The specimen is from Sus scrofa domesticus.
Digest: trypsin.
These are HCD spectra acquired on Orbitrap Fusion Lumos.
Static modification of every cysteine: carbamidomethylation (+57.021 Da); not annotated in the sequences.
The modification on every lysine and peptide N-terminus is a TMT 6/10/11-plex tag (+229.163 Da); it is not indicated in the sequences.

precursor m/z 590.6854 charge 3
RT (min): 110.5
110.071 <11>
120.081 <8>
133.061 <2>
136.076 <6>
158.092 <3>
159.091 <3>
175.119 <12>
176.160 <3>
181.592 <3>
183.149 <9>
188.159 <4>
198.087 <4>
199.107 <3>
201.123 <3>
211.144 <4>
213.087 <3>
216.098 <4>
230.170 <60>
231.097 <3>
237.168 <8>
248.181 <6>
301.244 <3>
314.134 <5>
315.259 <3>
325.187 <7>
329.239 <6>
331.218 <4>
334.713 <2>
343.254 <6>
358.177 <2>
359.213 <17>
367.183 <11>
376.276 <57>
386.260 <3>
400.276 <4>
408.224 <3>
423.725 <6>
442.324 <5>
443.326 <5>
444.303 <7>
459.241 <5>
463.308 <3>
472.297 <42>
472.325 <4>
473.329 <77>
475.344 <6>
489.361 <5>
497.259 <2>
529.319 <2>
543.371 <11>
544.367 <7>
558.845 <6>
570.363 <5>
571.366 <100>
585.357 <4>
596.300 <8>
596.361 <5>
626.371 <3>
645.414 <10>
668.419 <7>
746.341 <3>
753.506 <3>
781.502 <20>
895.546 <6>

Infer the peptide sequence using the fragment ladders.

The precursor appears at m/z 590.6854 with charge 3+; its neutral mass is 1769.034 Da.

y ions in order from the C-terminus, measured from water plus a proton (19.018):
y1 376.276: +357.258 = K(+229.16)
y2 473.329: +97.053 = P
y3 544.367: +71.038 = A
y4 645.414: +101.047 = T
The gap from the last y ion to the whole peptide (MH+) is 1124.63, which corresponds to residues not identified by this step

b series, reading in from the N-terminus, initial value a proton (1.007):
b1 359.213: +358.206 = E with the terminal +229.16
b2 472.297: +113.084 = L/I
b3 571.366: +99.069 = V
b4 668.419: +97.053 = P
b5 781.502: +113.083 = L/I
b6 895.546: +114.044 = N

b 895.546 plus y 645.414 differs from the neutral mass plus two protons by 230.09 = a gap that could be E + T, or M + V

These steps get as far as ELVPLN<gap 230.09>TAPK, leaving the gaps open. Each L may be isoleucine.

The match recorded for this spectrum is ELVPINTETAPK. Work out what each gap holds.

230.09 = TE (calculated 230.090)
The peptide's calculated mass is 1769.034 Da.

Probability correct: 99%
Identified fragments:
183.149 → int. PI-CO
198.087 → int. NT-H2O
211.144 → int. PI
213.087 → int. TE-H2O
216.098 → int. NT
230.170 → tag ion
231.097 → int. TE
237.168 → y2++
325.187 → int. PIN
331.218 → a1+
359.213 → b1+
376.276 → y1+
444.303 → a2+
472.297 → b2+
473.329 → y2+
543.371 → a3+
544.367 → y3+
571.366 → b3+
645.414 → y4+
668.419 → b4+
753.506 → a5+
781.502 → b5+
895.546 → b6+